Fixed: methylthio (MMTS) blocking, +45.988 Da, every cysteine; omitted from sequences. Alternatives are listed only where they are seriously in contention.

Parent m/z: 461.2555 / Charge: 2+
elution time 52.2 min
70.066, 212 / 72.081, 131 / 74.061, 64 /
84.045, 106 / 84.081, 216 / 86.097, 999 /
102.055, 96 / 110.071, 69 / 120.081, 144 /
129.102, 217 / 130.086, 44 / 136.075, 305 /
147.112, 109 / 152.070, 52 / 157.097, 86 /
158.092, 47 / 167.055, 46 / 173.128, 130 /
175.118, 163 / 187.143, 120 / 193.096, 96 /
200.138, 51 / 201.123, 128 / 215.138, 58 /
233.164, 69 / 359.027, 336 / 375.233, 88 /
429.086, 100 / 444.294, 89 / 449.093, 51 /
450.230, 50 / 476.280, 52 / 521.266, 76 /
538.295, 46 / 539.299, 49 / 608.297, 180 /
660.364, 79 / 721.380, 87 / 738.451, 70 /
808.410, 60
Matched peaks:
175.12: y1 +R
450.23: y4 +STS
521.27: y5 +A
608.30: y6 +S
721.38: y7 +L
808.41: y8 +S
201.12: b2 +LS
158.09: y1-NH3
173.13: a2
74.06: imm(T)
86.10: imm(L/I)
Interpretation: LSLSASTSR - firm
PTMs: none | Theoretical neutral mass: 920.4927 Da | Mass error: +4.1 ppm | From protein: Probable serine/threonine-protein kinase HSL1 (HSL1, P34244) | Protein positions: 603-611 | Organism: Saccharomyces cerevisiae | Precursor neutral mass: 920.496 Da | Order not shown by the fragments: S6-S8

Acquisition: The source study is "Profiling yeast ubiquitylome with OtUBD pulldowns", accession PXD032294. Organism: Saccharomyces cerevisiae. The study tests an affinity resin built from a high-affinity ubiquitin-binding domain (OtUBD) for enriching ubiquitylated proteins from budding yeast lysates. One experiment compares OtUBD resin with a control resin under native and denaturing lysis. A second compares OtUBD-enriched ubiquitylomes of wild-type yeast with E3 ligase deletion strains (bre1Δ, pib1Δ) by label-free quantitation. Experimental condition: material: whole cell lysate, affinity pulldown eluate; medium: YPD; time: mid-exponential phase. Digestion protease: trypsin. The measurements were made on Q Exactive.